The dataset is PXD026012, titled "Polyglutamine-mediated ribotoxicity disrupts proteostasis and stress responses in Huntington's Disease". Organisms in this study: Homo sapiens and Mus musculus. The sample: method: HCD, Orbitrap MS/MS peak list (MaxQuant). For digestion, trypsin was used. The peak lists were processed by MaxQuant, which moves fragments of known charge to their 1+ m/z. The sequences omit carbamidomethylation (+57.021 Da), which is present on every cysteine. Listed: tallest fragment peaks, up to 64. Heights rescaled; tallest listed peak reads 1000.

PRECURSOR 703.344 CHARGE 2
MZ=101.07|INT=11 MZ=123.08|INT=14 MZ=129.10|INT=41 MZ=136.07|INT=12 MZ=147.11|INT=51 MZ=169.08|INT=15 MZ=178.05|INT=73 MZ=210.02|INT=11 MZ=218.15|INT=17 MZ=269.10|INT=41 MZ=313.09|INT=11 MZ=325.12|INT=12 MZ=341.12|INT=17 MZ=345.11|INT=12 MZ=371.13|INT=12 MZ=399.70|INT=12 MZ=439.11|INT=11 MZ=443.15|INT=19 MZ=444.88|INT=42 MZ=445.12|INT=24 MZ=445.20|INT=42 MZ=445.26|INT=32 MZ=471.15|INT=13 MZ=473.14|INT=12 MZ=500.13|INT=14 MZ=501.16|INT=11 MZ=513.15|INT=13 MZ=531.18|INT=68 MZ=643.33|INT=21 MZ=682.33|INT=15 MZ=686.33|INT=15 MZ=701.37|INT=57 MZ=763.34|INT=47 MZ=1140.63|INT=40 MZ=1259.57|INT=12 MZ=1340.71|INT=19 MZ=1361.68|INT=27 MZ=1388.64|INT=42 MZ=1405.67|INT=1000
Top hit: (+43.01)-NNRFSTPEQAAK (prob. 30%); alternatively other (prob. 70%)
Fragment matches: 101.07 (immonium Q), 129.10 (y1-H2O), 147.11 (y1), 218.15 (y2), 643.33 (y6), 763.34 (b6), 1259.57 (b11), 1405.67 (precursor)